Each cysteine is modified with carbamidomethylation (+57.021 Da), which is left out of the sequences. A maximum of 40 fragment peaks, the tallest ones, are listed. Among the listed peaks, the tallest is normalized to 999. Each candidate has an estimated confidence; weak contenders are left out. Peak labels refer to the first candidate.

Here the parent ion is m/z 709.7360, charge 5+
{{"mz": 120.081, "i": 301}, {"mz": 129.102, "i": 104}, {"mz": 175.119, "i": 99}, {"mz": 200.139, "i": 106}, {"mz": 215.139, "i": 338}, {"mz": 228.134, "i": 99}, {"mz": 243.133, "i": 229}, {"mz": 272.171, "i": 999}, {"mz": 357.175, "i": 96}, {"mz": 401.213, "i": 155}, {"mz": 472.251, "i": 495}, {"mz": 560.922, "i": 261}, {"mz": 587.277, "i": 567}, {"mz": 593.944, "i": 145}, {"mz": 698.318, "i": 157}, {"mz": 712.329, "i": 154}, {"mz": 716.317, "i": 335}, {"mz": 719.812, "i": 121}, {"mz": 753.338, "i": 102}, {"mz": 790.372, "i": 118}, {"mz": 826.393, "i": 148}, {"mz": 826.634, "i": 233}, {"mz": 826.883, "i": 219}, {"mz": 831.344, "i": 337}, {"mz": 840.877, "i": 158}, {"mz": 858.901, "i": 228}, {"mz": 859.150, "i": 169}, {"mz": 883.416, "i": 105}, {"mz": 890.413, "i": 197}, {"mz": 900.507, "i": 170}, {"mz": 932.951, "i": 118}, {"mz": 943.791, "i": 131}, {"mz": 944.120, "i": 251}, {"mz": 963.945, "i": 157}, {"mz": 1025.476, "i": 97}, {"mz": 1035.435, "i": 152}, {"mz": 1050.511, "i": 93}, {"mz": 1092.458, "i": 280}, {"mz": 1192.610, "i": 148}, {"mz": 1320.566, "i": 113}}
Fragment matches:
m/z 175.119: y(1)
m/z 272.171: y(2)
m/z 401.213: y(3)
m/z 472.251: y(4)
m/z 587.277: y(5)
m/z 716.317: y(6)
m/z 831.344: y(7)
m/z 1035.435: y(9)
m/z 1092.458: y(10)
m/z 1320.566: y(12)
m/z 753.338: y(14)²⁺
m/z 883.416: y(16)²⁺
m/z 932.951: y(17)²⁺
m/z 243.133: b(2)
m/z 712.329: b(12)²⁺
m/z 840.877: b(14)²⁺
m/z 560.922: b(14)³⁺
m/z 890.413: b(15)²⁺
m/z 593.944: b(15)³⁺
m/z 963.945: b(16)²⁺
m/z 943.791: b(25)³⁺
m/z 215.139: a(2)
m/z 200.139: internal-LN-CO
m/z 228.134: internal-LN
m/z 357.175: internal-QEV
m/z 120.081: Imm-F
m/z 944.120: b(25)³⁺+i
Peptide call: LEM[+15.9949]DGHLNRGFHQEVFLGKDLGGFDEDAEPR
Match confidence: 99%
Mods: oxidation on M3
Calculated mass: 3543.6477 Da
Precursor error: -1.2 ppm
Share of listed intensity explained: 76%
Order not fixed by the main ion series: L1-E2, M3-H12, Q13-E14, G18-K19, D20-L21, G23-F24

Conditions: In terms of species, the sample is from Homo sapiens. The enzyme used for digestion was trypsin. Spectra were acquired by HCD fragmentation.